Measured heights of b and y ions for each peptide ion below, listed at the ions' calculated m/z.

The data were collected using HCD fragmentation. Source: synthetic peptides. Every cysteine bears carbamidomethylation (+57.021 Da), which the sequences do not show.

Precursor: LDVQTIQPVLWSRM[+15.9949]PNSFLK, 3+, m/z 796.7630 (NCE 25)
147.113 3 = y1
229.118 38 = b2
260.197 3 = y2
328.187 23 = b3
407.265 1 = y3
456.245 16 = b4
494.297 1 = y4
504.768 1 = y8(2+)
548.284 2 = y9(2+)
557.293 18 = b5
641.324 5 = y10(2+)
670.377 8 = b6
697.866 5 = y11(2+)
705.393 2 = y6
747.400 3 = y12(2+)
795.927 74 = y13(2+)
798.436 4 = b7
842.448 1 = b14(2+)
859.956 78 = y14(2+)
916.498 56 = y15(2+)
967.022 100 = y16(2+)
1031.051 49 = y17(2+)
1080.585 10 = y18(2+)
1138.099 9 = y19(2+)
1590.846 2 = y13

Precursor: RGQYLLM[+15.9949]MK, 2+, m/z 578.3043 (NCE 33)
147.113 71 = y1
214.130 2 = b2
253.130 2 = b4(2+)
278.153 60 = y2
309.672 20 = b5(2+)
342.188 6 = b3
366.214 17 = b6(2+)
425.189 21 = y3
439.731 7 = b7(2+)
505.252 30 = b8(2+)
505.252 30 = b4
618.336 73 = b5
651.357 2 = y5
731.420 100 = b6
878.455 39 = b7
999.500 2 = y8
1009.496 12 = b8

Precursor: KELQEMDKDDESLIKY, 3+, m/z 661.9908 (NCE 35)
182.081 35 = y1
258.145 11 = b2
310.176 100 = y2
312.192 2 = y5(2+)
423.260 10 = y3
499.287 9 = b4
536.344 2 = y4
559.263 9 = b9(2+)
616.777 14 = b10(2+)
623.376 3 = y5
628.330 13 = b5
681.298 14 = b11(2+)
724.814 12 = b12(2+)
743.343 2 = y12(2+)
759.371 16 = b6
781.356 10 = b13(2+)
863.914 3 = y14(2+)
867.446 4 = y7
874.398 16 = b7
928.435 3 = y15(2+)
982.473 5 = y8
1002.492 3 = b8
1117.519 2 = b9
1225.595 2 = y10
1232.546 3 = b10